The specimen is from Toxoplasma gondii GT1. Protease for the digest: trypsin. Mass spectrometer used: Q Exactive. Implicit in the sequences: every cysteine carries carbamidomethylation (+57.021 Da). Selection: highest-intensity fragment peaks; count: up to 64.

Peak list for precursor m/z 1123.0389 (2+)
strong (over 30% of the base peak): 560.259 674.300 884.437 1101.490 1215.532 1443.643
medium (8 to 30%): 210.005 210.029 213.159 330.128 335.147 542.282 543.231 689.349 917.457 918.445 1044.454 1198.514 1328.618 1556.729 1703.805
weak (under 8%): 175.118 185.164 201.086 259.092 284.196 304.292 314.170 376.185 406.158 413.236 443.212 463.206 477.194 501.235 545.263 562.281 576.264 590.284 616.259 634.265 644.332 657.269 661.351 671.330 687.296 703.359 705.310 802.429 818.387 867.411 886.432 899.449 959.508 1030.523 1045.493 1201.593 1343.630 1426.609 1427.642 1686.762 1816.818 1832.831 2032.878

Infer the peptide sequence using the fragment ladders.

The precursor has m/z 1123.0389 and charge 2+, which gives a neutral mass of 2244.063 Da.

y ions, from the C-terminus, starting at water plus a proton (19.018):
y1 175.118: +156.100 = R
y2 335.147: +160.029 = C(+57.02)
y3 463.206: +128.059 = Q
y4 560.259: +97.053 = P
y5 674.300: +114.041 = N
y7 884.437: +210.137 = tentatively L/I + P, order unknown
y8 1044.454: +160.017 = C(+57.02)
y9 1101.490: +57.036 = G
y10 1215.532: +114.042 = N
y11 1328.618: +113.086 = L/I
y12 1443.643: +115.025 = D
y13 1556.729: +113.086 = L/I
y14 1703.805: +147.076 = F
y15 1832.831: +129.026 = E
From the end of the y ladder to the whole peptide (MH+): 412.24 = a gap, left open

b series, N-terminal end first, starting from the mass of a proton (1.007):
b2 213.159: +212.152 = tentatively L/I + V, order unknown
b3 284.196: +71.037 = A
b4 413.236: +129.040 = E
b5 542.282: +129.046 = E
b6 689.349: +147.067 = F
b7 802.429: +113.080 = L/I
b8 917.457: +115.028 = D
b? 1201.593: +284.136 = tentatively F + H, order unknown

What the steps support is [gap 212.152]AEEFLDLNGC[gap 210.137]NPQCR; they leave the rest open. Leu and Ile weigh the same, so both are written L.

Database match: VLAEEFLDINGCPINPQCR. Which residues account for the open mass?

The gap of 212.152 is VL, calculated 212.152.
The gap of 210.137 is PI, calculated 210.137.
The peptide's calculated mass is 2244.067 Da.

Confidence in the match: almost certain
Ion assignments: 175.12 = y1, 335.15 = y2, 463.21 = y3, 560.26 = y4, 674.30 = y5, 884.44 = y7, 1044.45 = y8, 1101.49 = y9, 1215.53 = y10, 1328.62 = y11, 1443.64 = y12, 1556.73 = y13, 1703.81 = y14, 1832.83 = y15, 213.16 = b2, 284.20 = b3, 413.24 = b4, 542.28 = b5, 689.35 = b6, 802.43 = b7, 917.46 = b8, 1201.59 = b11, 543.23 = y4-NH3, 657.27 = y5-NH3, 867.41 = y7-NH3, 1198.51 = y10-NH3, 1426.61 = y12-NH3, 1686.76 = y14-NH3, 671.33 = b6-H2O, 899.45 = b8-H2O, 1343.63 = b12-H2O, 185.16 = a2, 661.35 = a6, 201.09 = AE internal, 259.09 = EE internal, 314.17 = LAE internal, 330.13 = AEE internal, 376.19 = FLD internal, 406.16 = EEF internal, 443.21 = LAEE internal, 477.19 = AEEF internal